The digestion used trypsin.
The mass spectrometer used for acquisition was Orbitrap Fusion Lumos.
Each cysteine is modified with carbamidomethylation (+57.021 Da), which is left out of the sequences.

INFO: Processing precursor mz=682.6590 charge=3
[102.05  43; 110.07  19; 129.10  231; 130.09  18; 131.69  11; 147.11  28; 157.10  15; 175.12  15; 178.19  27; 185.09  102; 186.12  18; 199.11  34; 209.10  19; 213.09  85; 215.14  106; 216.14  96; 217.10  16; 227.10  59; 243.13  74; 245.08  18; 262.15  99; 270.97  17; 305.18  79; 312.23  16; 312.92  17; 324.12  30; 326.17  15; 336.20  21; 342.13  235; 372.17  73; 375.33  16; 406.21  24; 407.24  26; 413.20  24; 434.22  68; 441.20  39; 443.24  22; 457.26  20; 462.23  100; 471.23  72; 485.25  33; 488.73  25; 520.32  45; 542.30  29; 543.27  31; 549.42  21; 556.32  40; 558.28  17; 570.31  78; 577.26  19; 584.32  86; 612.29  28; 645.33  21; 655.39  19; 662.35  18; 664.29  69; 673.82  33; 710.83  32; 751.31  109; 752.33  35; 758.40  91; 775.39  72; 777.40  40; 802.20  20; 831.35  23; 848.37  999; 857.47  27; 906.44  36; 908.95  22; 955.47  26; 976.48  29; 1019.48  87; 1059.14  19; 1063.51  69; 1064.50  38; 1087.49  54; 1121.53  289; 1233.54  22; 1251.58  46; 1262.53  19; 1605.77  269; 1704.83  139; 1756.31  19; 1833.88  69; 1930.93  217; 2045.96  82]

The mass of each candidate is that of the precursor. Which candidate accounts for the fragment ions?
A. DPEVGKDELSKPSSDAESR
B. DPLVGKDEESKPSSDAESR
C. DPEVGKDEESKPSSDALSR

Answer: A, DPEVGKDELSKPSSDAESR. b and y ions matched in the spectrum: 18 for A, 14 for B and 10 for C.

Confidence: confident, 99%
Annotated peaks:
102.05: imm E
129.10: VG-CO internal
157.10: VG internal
175.12: y1
185.09: a2
186.12: GK internal
199.11: PE-CO internal
213.09: b2
215.14: EL-CO internal
227.10: PE internal
243.13: EL internal
245.08: DE internal
262.15: y2
324.12: b3-H2O
326.17: PEV internal
342.13: b3
413.20: a4
441.20: b4
462.23: y4
488.73: y9(2+)
577.26: y5
664.29: y6
710.83: y13(2+)
751.31: y7
831.35: y8-NH3
848.37: y8
976.48: y9
1063.51: y10
1605.77: y15
1704.83: y16
1833.88: y17
1930.93: y18
2045.96: precursor